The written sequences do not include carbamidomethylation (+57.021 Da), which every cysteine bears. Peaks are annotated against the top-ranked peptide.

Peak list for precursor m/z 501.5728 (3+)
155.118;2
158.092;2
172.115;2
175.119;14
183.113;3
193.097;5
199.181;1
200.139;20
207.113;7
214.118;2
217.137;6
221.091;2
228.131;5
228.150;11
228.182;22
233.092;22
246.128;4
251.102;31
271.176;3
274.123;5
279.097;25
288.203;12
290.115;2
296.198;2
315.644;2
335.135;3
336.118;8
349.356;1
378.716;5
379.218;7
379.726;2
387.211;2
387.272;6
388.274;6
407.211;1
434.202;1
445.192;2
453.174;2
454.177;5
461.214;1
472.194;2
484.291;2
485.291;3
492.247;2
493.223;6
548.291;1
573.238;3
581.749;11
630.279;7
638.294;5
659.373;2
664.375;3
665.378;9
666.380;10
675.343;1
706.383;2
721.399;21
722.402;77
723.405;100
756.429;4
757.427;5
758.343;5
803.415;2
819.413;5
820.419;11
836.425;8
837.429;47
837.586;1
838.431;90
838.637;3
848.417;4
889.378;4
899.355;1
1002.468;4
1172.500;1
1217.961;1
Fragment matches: {"y1-NH3": 158.092, "y1": 175.119, "a2": 200.139, "b2": 228.131, "y5++": 315.644, "y7++": 445.192, "y4": 493.223, "y9-NH3++": 573.238, "y9++": 581.749, "y5": 630.279, "y10++": 638.294, "y6": 758.343, "y7": 889.378, "y8": 1002.468}
Proposed sequence: NIICLMQHGTCR
Chance of being right: 0.90
Elemental formula: C60H103N21O18S3
Theoretical neutral mass: 1501.6952 Da
Precursor mass error: +0.9 ppm
Explained intensity: 13%
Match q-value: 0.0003
From protein: Beta-defensin-like domain-containing protein (LOC100629426, A0A3Q2I2K9)
Protein positions: 27-38
Species: Equus caballus
Likely co-fragmented peptide: YDGYNVLR [z=2] - b2 279.097, y2 288.203, b3 336.118, y3 387.272, y5 664.375, y6 721.399, y7 836.425

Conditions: Sampled organism(s): Equus caballus. Conditions of this sample: material: seminal plasma. Proteolysis: trypsin. Instrument = Q Exactive HF; fragmentation = HCD.